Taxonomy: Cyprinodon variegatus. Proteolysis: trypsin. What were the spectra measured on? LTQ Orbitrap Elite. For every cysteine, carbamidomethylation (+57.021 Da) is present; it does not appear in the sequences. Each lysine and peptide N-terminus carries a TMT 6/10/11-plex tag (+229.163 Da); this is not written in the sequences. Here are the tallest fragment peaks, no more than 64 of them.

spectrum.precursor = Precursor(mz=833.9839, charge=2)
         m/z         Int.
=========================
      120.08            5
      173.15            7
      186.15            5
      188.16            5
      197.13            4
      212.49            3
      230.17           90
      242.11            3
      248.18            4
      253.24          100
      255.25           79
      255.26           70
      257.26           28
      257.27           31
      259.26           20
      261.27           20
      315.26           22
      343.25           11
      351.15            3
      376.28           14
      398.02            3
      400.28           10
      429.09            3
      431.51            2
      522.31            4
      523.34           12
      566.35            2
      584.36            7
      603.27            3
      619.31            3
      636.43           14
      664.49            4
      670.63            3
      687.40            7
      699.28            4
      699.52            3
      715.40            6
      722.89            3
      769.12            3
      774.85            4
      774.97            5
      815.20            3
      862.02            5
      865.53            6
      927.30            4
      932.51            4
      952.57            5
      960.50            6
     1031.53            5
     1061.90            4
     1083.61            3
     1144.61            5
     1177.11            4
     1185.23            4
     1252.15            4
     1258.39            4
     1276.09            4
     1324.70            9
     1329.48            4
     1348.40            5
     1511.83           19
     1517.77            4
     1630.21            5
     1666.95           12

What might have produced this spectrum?
1. LGPSMSGTALFK - 99%

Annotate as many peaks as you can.
376.28: y_1 | 523.34: y_2 | 636.43: y_3 | 865.53: y_6 | 952.57: y_7 | 1083.61: y_8 | 1324.70: y_11 | 343.25: b_1 | 400.28: b_2 | 584.36: b_4 | 715.40: b_5 | 960.50: b_8 | 1031.53: b_9 | 1144.61: b_10 | 566.35: b_4-H2O | 315.26: a_1 | 687.40: a_5 | 932.51: a_8 | 1666.95: precursor | 120.08: immonium F | 230.17: intact tag

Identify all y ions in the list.
y1, y2, y3, y6, y7, y8 and y11.